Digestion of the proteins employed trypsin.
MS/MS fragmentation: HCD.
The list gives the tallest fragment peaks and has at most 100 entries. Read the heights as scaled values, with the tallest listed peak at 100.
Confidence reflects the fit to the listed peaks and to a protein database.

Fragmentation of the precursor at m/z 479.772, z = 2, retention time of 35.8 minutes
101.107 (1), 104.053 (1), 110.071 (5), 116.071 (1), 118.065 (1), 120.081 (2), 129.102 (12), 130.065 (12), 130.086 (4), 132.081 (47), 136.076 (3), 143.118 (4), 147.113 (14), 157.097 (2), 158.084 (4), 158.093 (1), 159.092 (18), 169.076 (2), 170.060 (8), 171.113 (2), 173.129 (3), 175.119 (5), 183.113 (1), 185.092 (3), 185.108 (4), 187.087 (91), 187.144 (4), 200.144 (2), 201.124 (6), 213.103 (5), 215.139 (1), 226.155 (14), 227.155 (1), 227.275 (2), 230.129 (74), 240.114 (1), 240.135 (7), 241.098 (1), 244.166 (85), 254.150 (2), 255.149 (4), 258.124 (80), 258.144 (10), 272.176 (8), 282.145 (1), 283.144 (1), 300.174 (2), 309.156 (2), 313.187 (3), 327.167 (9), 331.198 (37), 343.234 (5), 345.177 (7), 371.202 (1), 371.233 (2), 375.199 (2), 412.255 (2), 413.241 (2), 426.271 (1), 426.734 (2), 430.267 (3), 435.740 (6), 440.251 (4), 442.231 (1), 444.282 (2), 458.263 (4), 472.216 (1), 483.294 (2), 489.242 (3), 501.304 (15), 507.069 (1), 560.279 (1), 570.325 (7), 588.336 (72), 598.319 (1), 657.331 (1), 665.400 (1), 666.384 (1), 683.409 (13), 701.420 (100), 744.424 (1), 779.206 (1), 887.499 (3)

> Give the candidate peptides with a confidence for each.
AWLSGLSPK, secure

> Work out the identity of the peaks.
147.113 (y1+); 244.166 (y2+); 331.198 (y3+); 444.282 (y4+); 501.304 (y5+); 588.336 (y6+); 701.420 (y7+); 887.499 (y8+); 258.124 (b2+); 129.102 (y1-H2O+); 130.086 (y1-NH3+); 226.155 (y2-H2O+); 313.187 (y3-H2O+); 426.271 (y4-H2O+); 483.294 (y5-H2O+); 570.325 (y6-H2O+); 683.409 (y7-H2O+); 435.740 (y8-NH3++); 240.114 (b2-H2O+); 230.129 (a2+); 143.118 (int. GL-CO); 157.097 (int. SP-CO); 171.113 (int. GL); 173.129 (int. LS-CO); 183.113 (int. LS-H2O); 185.092 (int. SP); 201.124 (int. LS); 240.135 (int. LSG-H2O); 258.144 (int. LSG); 345.177 (int. SGLS); 101.107 (K immonium); 159.092 (W immonium)